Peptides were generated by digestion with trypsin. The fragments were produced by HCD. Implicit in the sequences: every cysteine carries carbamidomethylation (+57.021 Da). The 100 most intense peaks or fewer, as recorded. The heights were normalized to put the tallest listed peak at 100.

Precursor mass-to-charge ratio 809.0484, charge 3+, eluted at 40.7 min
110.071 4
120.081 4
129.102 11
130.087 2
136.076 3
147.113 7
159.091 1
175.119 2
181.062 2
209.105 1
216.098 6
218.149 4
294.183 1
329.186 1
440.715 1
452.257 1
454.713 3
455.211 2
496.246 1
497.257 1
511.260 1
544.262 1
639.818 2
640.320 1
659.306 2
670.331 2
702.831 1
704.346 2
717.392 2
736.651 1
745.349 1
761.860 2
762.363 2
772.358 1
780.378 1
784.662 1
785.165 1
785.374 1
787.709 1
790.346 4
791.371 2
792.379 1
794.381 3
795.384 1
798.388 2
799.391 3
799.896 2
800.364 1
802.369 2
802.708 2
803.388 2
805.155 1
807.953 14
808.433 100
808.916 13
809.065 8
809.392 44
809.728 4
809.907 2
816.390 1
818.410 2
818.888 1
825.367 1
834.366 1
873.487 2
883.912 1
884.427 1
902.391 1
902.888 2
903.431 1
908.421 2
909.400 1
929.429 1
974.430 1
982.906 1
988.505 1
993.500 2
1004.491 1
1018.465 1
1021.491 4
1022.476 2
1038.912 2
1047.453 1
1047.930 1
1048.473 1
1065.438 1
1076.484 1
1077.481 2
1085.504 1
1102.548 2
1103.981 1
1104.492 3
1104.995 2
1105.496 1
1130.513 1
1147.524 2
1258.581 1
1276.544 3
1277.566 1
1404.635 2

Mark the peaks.
| m/z | ion |
|---|---|
| 147.11 | y1 |
| 218.15 | y2 |
| 496.25 | y4 |
| 659.31 | y5 |
| 790.35 | y6 |
| 903.43 | y7 |
| 1018.47 | y8 |
| 1147.52 | y9 |
| 1276.54 | y10 |
| 1404.64 | y11 |
| 702.83 | y11²⁺ |
| 816.39 | y13²⁺ |
| 785.37 | y18³⁺ |
| 209.11 | b2 |
| 794.38 | b6 |
| 908.42 | b7 |
| 454.71 | b7²⁺ |
| 1021.49 | b8 |
| 511.26 | b8²⁺ |
| 639.82 | b10²⁺ |
| 704.35 | b11²⁺ |
| 761.86 | b12²⁺ |
| 818.41 | b13²⁺ |
| 883.91 | b14²⁺ |
| 1104.49 | b17²⁺ |
| 129.10 | y1-H2O |
| 130.09 | y1-NH3 |
| 929.43 | y15-NH3²⁺ |
| 1022.48 | y16-NH3²⁺ |
| 1004.49 | b8-NH3 |
| 993.50 | a8 |
| 803.39 | prec-NH3³⁺ |
| 110.07 | imm(H) |
| 136.08 | imm(Y) |
| 159.09 | imm(W) |
| 455.21 | b7²⁺+i |
| 640.32 | b10²⁺+i |
| 762.36 | b12²⁺+i |
| 795.38 | b6+i |
| 1105.00 | b17²⁺+i |
| 1105.50 | b17²⁺+2i |

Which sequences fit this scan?
AHRWQDNIKEEDIMYYDAK 99%